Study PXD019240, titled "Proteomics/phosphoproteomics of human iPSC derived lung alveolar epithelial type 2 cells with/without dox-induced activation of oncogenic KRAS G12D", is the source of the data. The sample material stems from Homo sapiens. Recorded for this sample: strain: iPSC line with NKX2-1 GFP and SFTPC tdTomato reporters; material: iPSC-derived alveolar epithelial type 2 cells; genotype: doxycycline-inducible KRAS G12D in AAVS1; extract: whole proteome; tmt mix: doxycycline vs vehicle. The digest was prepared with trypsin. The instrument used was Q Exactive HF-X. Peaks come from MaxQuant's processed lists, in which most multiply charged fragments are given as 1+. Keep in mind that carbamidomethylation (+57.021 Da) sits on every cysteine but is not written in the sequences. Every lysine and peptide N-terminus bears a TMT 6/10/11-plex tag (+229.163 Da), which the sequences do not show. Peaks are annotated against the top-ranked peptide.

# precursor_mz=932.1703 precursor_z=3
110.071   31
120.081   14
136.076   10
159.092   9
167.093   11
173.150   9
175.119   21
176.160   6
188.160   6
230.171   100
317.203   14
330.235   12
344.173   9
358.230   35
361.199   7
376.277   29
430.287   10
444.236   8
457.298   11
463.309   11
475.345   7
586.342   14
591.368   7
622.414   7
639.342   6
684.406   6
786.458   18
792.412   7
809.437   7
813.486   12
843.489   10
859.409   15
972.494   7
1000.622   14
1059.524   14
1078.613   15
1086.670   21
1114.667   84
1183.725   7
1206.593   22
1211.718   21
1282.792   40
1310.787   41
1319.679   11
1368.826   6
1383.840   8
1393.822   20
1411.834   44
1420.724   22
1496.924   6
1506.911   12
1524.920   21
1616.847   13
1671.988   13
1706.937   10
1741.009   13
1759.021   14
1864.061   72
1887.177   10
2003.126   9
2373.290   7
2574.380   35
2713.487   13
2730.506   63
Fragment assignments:
230.171 intact tag
1114.667 b6
1411.834 b9
1310.787 b8
1282.792 a8
358.230 b1
1420.724 y12-CH4SO
1206.593 y10-CH4SO
1211.718 b7
175.119 y1
1524.920 b10
1086.670 a6
1393.822 b9-H2O
859.409 y7-CH4SO
1059.524 y9-CH4SO
1759.021 b12
120.081 imm(F)
586.342 b3
1000.622 b5
1616.847 y14-CH4SO
1671.988 b11
1741.009 b12-H2O
1506.911 b10-H2O
330.235 a1
457.298 b2
1319.679 y11-CH4SO
344.173 y2-NH3
159.092 imm(W)
444.236 y3-CH4SO
1383.840 a9
1183.725 a7
361.199 y2
2373.290 y19-CH4SO
972.494 y8-CH4SO
1496.924 a10
Top hit: QVEGKNPVTIFSLATNEM(ox)WR
P(correct): 0.99
Modifications: oxidation on M18
Precursor error: +0.1 ppm
Cleavages seen: 13 of 19
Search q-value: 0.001
Protein: Single-stranded DNA-binding protein, mitochondrial (SSBP1, Q04837)
Residues: 47-66
Protein's organism: Homo sapiens